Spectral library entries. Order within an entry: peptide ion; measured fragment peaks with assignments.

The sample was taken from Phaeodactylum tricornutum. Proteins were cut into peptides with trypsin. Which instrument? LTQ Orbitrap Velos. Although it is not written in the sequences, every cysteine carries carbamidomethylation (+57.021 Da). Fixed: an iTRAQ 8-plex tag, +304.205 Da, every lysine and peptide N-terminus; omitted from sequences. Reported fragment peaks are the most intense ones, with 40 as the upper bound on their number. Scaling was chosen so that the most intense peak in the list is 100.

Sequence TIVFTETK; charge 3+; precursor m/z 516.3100
102.055	14	imm(E)
136.076	13	?
219.193	12	?
229.118	12	?
299.179	10	?
299.678	26	?
305.209	13	tag ion
309.708	23	?
373.211	11	?
382.723	11	y_4-18^2+
401.721	16	?
402.744	13	?
406.257	15	b_1
418.291	10	?
424.761	13	?
450.313	16	?
451.315	96	y_1
466.241	13	?
495.301	12	?
495.631	16	?
510.309	28	precursor-18^3+
518.339	14	?
519.341	79	b_2
534.352	14	y_2-18
552.362	44	y_2
562.310	10	?
598.349	43	?
617.408	12	?
618.409	100	b_3
637.377	12	?
681.404	30	y_3
747.453	27	?
765.475	22	b_4
782.455	21	y_4
798.408	16	?
802.442	22	?
803.476	16	?
804.474	36	?
931.477	13	?
951.539	12	?
ID confidence: highly likely, 90%

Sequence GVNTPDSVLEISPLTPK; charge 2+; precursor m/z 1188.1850
141.094	7	?
143.101	10	?
145.108	11	?
147.109	8	?
149.116	6	?
201.184	33	?
203.183	15	?
205.190	8	?
219.194	20	?
221.194	11	?
223.201	5	?
243.133	7	int(LE)
284.179	6	?
300.118	8	int(PDS)
305.210	12	tag ion
348.194	12	?
362.231	49	b_1
381.176	8	?
399.189	6	?
433.305	22	a_2
451.315	22	y_1
461.299	38	b_2
548.367	100	y_2
575.342	52	b_3
632.351	6	?
641.303	8	?
648.392	16	a_4
649.411	15	y_3
658.381	13	b_4-18
676.390	41	b_4
859.553	19	y_5
888.468	26	b_6
946.588	9	y_6
957.488	12	b_7-18
975.496	19	b_7
1046.580	8	?
1056.563	5	b_8-18
1074.572	27	b_8
1316.700	28	b_10
1429.782	7	b_11
ID confidence: almost certain, 99%

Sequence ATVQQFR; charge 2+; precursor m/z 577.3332
101.071	16	imm(Q)
110.071	24	?
139.087	10	?
145.108	11	?
157.097	32	?
158.081	40	?
159.104	27	?
160.088	23	?
161.111	100	?
162.095	93	?
163.109	14	?
165.118	10	?
173.110	10	?
175.119	48	y_1
190.138	9	?
191.121	10	?
201.184	39	?
203.183	18	?
204.153	16	?
205.136	13	?
205.190	22	?
219.194	19	?
221.194	13	?
223.201	10	?
257.124	9	?
305.161	14	y_2-17
305.210	12	tag ion
376.246	25	b_1
459.282	13	b_2-18
463.279	17	?
477.295	19	b_2
677.373	11	y_5
704.425	10	b_4
778.419	23	y_6
849.457	82	?
1005.541	10	?
1006.547	10	?
1007.551	15	?
1009.561	19	?
1011.557	12	?
ID confidence: highly likely, 95%

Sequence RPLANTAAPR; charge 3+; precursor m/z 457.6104
145.101	5	?
157.097	38	?
158.081	100	?
159.104	20	?
160.088	31	?
161.111	37	?
162.095	53	?
162.114	54	?
165.118	7	?
175.119	8	y_1
188.111	6	?
192.109	13	?
231.159	7	b_1^2+
250.170	13	?
255.145	14	y_2-17
283.147	52	?
322.233	14	?
327.174	10	?
389.718	7	?
390.220	11	?
413.251	7	?
414.246	6	y_4
422.211	6	?
428.768	7	b_5^2+
440.221	8	?
444.284	13	?
448.248	5	?
448.751	7	?
451.935	5	precursor-17^3+
479.291	15	b_6^2+
514.809	14	b_7^2+
515.302	6	?
550.328	9	b_8^2+
611.853	5	?
612.857	8	?
613.860	9	?
629.337	7	y_6
700.372	8	y_7
706.490	5	?
910.511	8	y_9
ID confidence: almost certain, 99%

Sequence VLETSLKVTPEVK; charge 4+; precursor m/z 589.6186
136.076	27	?
161.111	8	?
183.055	27	?
219.194	16	?
221.194	12	?
296.138	9	?
305.208	21	tag ion
314.124	31	?
388.743	28	y_4^2+
399.735	9	?
404.276	17	b_1
408.740	14	?
418.291	13	?
451.315	100	y_1
454.624	9	?
460.625	9	?
475.317	10	?
517.363	16	b_2
522.357	8	?
523.304	16	?
527.333	19	?
550.384	20	y_2
564.400	48	?
646.399	13	b_3
689.936	12	?
690.435	52	b_7^2+
711.435	10	?
727.459	13	?
728.472	13	?
739.969	22	b_8^2+
750.466	30	?
776.477	74	y_4
790.495	22	b_9^2+
824.409	10	?
834.477	9	b_5
863.549	33	?
877.531	10	y_5
923.481	11	?
924.483	14	?
1037.570	10	?
ID confidence: almost certain, 99%

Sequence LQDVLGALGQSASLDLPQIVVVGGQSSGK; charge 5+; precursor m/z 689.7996
136.075	17	?
219.194	16	?
226.118	28	int(PQ)
259.092	25	?
305.212	14	tag ion
331.193	13	?
333.168	31	?
339.202	18	int(LPQ)
380.727	18	?
390.187	13	?
437.268	25	?
451.315	64	y_1
465.779	37	?
501.295	22	?
508.337	100	y_2
512.289	17	y_8^2+
537.339	14	int(PQIVV)
557.840	20	?
579.377	27	?
595.369	51	y_3
598.385	27	?
642.847	26	?
661.377	35	b_3
682.399	54	y_4
693.900	19	?
711.471	13	?
722.427	15	?
760.446	52	b_4
780.449	28	y_13^2+
780.965	15	?
867.478	30	y_6
873.537	16	b_5
924.505	44	y_7
925.490	17	?
930.552	29	b_6
965.567	18	?
1001.592	63	b_7
1023.570	22	y_8
1114.682	24	b_8
1122.628	15	y_9
ID confidence: almost certain, 99%